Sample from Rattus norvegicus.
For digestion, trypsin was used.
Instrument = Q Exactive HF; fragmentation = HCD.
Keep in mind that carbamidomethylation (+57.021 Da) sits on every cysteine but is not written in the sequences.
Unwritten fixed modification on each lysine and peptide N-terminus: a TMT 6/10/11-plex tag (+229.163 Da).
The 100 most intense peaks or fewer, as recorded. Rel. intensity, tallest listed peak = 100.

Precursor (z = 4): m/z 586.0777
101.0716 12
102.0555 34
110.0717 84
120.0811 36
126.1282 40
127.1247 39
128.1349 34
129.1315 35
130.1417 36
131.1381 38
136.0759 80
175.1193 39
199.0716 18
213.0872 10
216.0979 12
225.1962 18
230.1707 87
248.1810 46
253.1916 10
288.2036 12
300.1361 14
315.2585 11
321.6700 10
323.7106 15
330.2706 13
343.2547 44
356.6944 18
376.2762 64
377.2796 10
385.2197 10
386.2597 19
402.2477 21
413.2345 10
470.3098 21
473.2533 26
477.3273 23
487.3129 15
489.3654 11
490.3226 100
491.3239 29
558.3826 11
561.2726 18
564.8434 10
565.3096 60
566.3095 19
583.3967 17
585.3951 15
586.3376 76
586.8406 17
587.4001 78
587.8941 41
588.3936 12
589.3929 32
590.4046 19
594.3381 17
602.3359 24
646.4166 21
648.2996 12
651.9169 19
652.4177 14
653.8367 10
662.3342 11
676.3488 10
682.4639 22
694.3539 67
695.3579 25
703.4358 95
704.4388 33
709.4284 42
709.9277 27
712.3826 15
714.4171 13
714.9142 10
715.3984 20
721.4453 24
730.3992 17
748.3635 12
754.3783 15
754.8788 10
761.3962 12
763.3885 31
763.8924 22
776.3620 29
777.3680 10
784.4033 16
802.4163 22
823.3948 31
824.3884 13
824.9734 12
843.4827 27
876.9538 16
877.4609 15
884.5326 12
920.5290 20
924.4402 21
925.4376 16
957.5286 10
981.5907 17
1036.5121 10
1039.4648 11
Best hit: IFVGGIKEDTEEYNLR
Chance of being right: 0.99
Competing matches: none found
Modifications: only the fixed ones
Formula: C100[13C]8H171N23[15N]2O32
Error: +3.7 ppm
Bond coverage: 14 of 15
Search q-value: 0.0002
Residues the ladder does not order: K7-E8
Identified fragments: 175.1193 y1, 288.2036 y2, 402.2477 y3, 565.3096 y4, 694.3539 y5, 823.3948 y6, 924.4402 y7, 1039.4648 y8, 763.3885 y10²⁺, 876.9538 y13²⁺, 343.2547 b1, 490.3226 b2, 589.3929 b3, 646.4166 b4, 703.4358 b5, 651.9169 b8²⁺, 709.4284 b9²⁺, 385.2197 y3-NH3, 676.3488 y5-H2O, 754.3783 y10-H2O²⁺, 315.2585 a1, 585.3951 int. GGIK, 602.3359 int. KED, 102.0555 immonium E, 120.0811 immonium F, 136.0759 immonium Y, 230.1707 tag ion, 126.1282 tag reporter, 127.1247 tag reporter, 128.1349 tag reporter, 129.1315 tag reporter, 130.1417 tag reporter, 131.1381 tag reporter, 491.3239 b2 isotope, 566.3095 y4 isotope, 652.4177 b8²⁺ isotope, 695.3579 y5 isotope, 704.4388 b5 isotope, 709.9277 b9²⁺ isotope, 754.8788 y10-H2O²⁺ isotope, 763.8924 y10²⁺ isotope, 877.4609 y13²⁺ isotope, 925.4376 y7 isotope